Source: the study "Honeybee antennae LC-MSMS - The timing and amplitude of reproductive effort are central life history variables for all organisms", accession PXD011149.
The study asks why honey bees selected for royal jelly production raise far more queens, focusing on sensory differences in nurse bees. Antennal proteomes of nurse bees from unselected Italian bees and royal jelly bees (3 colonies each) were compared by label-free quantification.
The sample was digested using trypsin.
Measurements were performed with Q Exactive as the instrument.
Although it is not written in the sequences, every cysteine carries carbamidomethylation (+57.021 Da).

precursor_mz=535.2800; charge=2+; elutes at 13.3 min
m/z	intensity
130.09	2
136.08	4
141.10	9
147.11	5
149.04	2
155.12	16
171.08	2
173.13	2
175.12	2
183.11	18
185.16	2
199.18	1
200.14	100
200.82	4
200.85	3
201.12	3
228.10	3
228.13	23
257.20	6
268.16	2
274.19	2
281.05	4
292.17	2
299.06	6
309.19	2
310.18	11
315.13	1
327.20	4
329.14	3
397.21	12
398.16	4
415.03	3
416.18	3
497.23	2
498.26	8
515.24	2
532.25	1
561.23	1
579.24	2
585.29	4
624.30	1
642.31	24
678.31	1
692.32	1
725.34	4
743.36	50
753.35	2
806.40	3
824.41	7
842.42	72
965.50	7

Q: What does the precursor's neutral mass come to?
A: With 1.00728 as the proton mass, (m/z − 1.00728) × 2 = 1068.545 Da.

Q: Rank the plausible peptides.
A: NIVTGSTSYK (confidence 99%)

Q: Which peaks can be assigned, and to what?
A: 200.14 -> a2; 842.42 -> y8; 743.36 -> y7; 642.31 -> y6; 228.13 -> b2; 183.11 -> internal-VT-H2O; 397.21 -> y3; 310.18 -> y2; 498.26 -> y4; 824.41 -> y8-H2O; 147.11 -> y1; 585.29 -> y5; 136.08 -> immonium Y; 327.20 -> b3; 725.34 -> y7-H2O; 201.12 -> internal-VT; 130.09 -> y1-NH3; 292.17 -> y2-H2O; 173.13 -> internal-VT-CO; 309.19 -> b3-H2O; 624.30 -> y6-H2O